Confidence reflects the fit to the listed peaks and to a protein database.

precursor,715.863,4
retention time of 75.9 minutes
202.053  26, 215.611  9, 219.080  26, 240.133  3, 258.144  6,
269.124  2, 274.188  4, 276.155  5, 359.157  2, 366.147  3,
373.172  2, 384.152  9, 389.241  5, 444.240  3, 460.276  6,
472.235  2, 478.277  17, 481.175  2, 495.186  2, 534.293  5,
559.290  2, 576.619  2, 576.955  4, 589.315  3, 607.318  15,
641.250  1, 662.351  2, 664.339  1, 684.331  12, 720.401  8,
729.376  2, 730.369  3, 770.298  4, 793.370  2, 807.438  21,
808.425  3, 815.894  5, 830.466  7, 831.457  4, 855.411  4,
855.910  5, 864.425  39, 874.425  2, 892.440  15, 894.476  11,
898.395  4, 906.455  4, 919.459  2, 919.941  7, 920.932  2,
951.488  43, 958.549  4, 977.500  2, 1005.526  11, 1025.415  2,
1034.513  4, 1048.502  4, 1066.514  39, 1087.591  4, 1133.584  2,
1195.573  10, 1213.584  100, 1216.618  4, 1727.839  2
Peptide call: VGSDIKEYIQPGNDQEEKLQEALEK, near certain
Modified residues: none
Chemical formula: C123H198N32O46
Intensity explained: 39%
Protein: DNA gyrase subunit B (gyrB, A0AAX1K3A2)
Location: 549-573
Neutral mass: 2859.423 Da
Stretches of unproven order: V1-D4, K6-E7, G12-N13, D14-Q15, L19-Q20, E24-K25
Marked peaks: 276.155 -> y2, 389.241 -> y3, 460.276 -> y4, 589.315 -> y5, 830.466 -> y7, 958.549 -> y8, 1087.591 -> y9, 1216.618 -> y10, 730.369 -> y12²⁺, 815.894 -> y14²⁺, 1727.839 -> y15, 864.425 -> y15²⁺, 576.619 -> y15³⁺, 1066.514 -> y18²⁺, 359.157 -> b4, 472.235 -> b5, 729.376 -> b7, 892.440 -> b8, 1005.526 -> b9, 1133.584 -> b10, 258.144 -> y2-H2O, 664.339 -> y11-NH3²⁺, 855.411 -> y15-H2O²⁺, 855.910 -> y15-NH3²⁺, 919.459 -> y16-H2O²⁺, 919.941 -> y16-NH3²⁺, 874.425 -> b8-H2O, 607.318 -> b11-NH3²⁺, 269.124 -> internal PGN, 373.172 -> internal GSDI, 384.152 -> internal PGND, 534.293 -> internal IKEY, 641.250 -> internal PGNDQE
Probable co-eluting peptide: AM[Oxidation]FDGSSIEGFVR, 2+, precursor 716.33. Ions: 219.080 -> b2, 274.188 -> y2, 366.147 -> b3, 478.277 -> y4, 481.175 -> b4, 720.401 -> y6, 807.438 -> y7, 951.488 -> y9, 1213.584 -> y11

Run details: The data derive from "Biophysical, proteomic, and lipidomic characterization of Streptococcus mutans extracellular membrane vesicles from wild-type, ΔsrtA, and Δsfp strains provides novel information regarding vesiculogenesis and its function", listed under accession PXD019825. Origin (species): Streptococcus mutans serotype C. Conditions of this sample: material: cytoplasmic membrane; medium: Terleckyj defined medium; genotype: srtA deletion. Cleaved with trypsin. Recorded on Q Exactive HF.